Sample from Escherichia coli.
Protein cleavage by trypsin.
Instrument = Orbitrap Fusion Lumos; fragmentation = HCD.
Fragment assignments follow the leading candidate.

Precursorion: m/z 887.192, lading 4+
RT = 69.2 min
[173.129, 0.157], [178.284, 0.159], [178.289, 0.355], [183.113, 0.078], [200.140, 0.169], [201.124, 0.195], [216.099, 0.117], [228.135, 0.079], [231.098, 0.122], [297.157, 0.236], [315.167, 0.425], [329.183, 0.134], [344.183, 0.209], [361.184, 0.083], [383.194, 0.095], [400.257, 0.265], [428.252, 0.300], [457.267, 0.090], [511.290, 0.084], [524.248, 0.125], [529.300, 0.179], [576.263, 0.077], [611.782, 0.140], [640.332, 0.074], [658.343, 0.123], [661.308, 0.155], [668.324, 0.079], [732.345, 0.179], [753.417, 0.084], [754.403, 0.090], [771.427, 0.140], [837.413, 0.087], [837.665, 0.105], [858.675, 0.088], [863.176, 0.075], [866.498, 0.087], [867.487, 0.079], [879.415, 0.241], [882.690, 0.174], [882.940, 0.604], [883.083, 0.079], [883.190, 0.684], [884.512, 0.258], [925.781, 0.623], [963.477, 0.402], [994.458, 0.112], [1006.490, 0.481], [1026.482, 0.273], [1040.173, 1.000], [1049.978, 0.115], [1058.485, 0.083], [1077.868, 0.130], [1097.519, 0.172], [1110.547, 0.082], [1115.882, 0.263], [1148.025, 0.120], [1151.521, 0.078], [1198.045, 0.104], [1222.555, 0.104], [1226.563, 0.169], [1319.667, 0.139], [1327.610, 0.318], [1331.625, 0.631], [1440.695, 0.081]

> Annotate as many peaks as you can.
y(3) +GER: 361.184
y(4) +Y: 524.248
y(5) +H: 661.308
y(6) +A: 732.345
y(7) +F: 879.415
y(8) +F: 1026.482
y(9) +A: 1097.519
y(10) +E: 1226.563
y(11) +T: 1327.610
y(12) +I: 1440.695
y(20)++: 1198.045
y(23)++ +PGI: 1331.625
y(24)+++ +L: 925.781
y(25)+++ +L: 963.477
y(26)+++ +E: 1006.490
y(27)+++ +T: 1040.173
y(28)+++ +L: 1077.868
y(29)+++ +N: 1115.882
b(2) +VT: 201.124
b(3) +N: 315.167
b(4) +L: 428.252
b(5) +T: 529.300
b(6) +E: 658.343
b(7) +L: 771.427
b(8) +L: 884.512
b(2)-H2O: 183.113
b(3)-H2O: 297.157
b(5)-H2O: 511.290
b(6)-H2O: 640.332
b(7)-H2O: 753.417
b(7)-NH3: 754.403
b(8)-H2O: 866.498
b(8)-NH3: 867.487
a(2): 173.129
a(4): 400.257
precursor-H2O++++: 882.690
precursor-NH3++++: 882.940
int NL-CO: 200.140
int TN: 216.099
int NL: 228.135
int TE: 231.098
int TNL: 329.183
int LTE: 344.183
int LTEL: 457.267
precursor-NH3++++ isotope: 883.190

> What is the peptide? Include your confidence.
1. VTNLTELLPGITHEQVC[+57.0215]EAITEAFFAHYGER, 99%